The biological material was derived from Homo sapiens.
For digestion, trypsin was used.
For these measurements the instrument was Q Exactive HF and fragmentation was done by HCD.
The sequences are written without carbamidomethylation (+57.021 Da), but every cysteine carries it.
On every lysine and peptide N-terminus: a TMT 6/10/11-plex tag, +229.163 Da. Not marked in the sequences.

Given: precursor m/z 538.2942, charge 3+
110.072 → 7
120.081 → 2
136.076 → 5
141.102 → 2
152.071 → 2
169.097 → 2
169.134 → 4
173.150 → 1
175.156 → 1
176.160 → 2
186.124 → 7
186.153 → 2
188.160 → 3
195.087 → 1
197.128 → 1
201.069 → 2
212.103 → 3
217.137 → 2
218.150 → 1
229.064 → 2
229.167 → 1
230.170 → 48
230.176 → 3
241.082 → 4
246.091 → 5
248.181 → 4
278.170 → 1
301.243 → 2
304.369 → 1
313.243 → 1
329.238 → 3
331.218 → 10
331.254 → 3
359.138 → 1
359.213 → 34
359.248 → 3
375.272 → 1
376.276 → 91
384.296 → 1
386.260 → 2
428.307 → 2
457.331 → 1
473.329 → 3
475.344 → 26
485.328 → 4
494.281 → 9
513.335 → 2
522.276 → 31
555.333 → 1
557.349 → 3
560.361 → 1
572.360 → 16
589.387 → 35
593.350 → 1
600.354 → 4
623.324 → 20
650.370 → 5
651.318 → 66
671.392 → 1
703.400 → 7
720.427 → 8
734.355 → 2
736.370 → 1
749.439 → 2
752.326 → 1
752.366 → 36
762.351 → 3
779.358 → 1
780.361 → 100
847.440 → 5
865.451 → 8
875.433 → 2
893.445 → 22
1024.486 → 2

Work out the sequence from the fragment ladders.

Precursor neutral mass is 1611.861 Da (m/z 538.2942, charge state 3+).

y-ion series, C-terminus onward, starting at 19.018 (water plus a proton):
y1 376.276: +357.258 = K(+229.16)
y2 475.344: +99.068 = V
y3 589.387: +114.043 = N
y4 720.427: +131.040 = M
Last y ion to MH+: 892.44 = residues left unassigned

b series, read from the N-terminus, starting from a proton (1.007):
b1 359.213: +358.206 = E with the terminal +229.16
b2 522.276: +163.063 = Y
b3 651.318: +129.042 = maybe E
b4 780.361: +129.043 = E
b5 893.445: +113.084 = L/I
b6 1024.486: +131.041 = M
Step from the last b ion to MH+ less water: 570.37 = residues left unassigned

Partial sequence: EY<129.042>ELMNVK. L stands for leucine or isoleucine, which have the same mass.

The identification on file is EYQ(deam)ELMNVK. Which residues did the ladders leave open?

129.042 Da is Q(deam), whose residues add up to 129.043.
Total: 1611.858 Da calculated, 1611.861 Da from the precursor.

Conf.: very strong
Interpreted peaks: 136.08: Y immonium, 230.17: cleaved tag, 246.09: internal MN, 331.22: a1, 359.21: b1, 359.25: y1-NH3, 376.28: y1, 457.33: y2-H2O, 475.34: y2, 494.28: a2, 522.28: b2, 572.36: y3-NH3, 589.39: y3, 623.32: a3, 651.32: b3, 703.40: y4-NH3, 720.43: y4, 752.37: a4, 762.35: b4-H2O, 780.36: b4, 865.45: a5, 875.43: b5-H2O, 893.45: b5, 1024.49: b6